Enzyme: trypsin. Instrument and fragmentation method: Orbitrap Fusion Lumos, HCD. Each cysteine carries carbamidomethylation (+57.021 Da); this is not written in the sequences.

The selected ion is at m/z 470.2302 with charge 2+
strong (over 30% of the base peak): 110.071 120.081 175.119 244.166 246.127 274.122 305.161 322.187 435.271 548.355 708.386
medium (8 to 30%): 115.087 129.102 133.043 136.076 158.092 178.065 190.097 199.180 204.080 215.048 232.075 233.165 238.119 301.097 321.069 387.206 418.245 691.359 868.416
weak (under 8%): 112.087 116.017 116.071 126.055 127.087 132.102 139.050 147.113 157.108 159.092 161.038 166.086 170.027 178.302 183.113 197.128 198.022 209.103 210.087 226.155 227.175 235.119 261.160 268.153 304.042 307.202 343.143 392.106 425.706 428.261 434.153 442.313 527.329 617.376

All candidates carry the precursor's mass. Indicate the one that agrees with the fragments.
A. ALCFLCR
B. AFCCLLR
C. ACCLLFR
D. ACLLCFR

C, peptide ACCLLFR.

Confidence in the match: 99%
What each peak is: 175.119 = y(1)+, 322.187 = y(2)+, 435.271 = y(3)+, 548.355 = y(4)+, 708.386 = y(5)+, 868.416 = y(6)+, 232.075 = b(2)+, 392.106 = b(3)+, 157.108 = y(1)-H2O+, 158.092 = y(1)-NH3+, 305.161 = y(2)-NH3+, 418.245 = y(3)-NH3+, 691.359 = y(5)-NH3+, 204.080 = a(2)+, 199.180 = int LL-CO, 227.175 = int LL, 233.165 = int LF-CO, 246.127 = int CL-CO, 261.160 = int LF, 274.122 = int CL, 321.069 = int CC, 387.206 = int CLL, 434.153 = int CCL, 112.087 = imm. R-NH3, 120.081 = imm. F, 133.043 = imm. C(cam)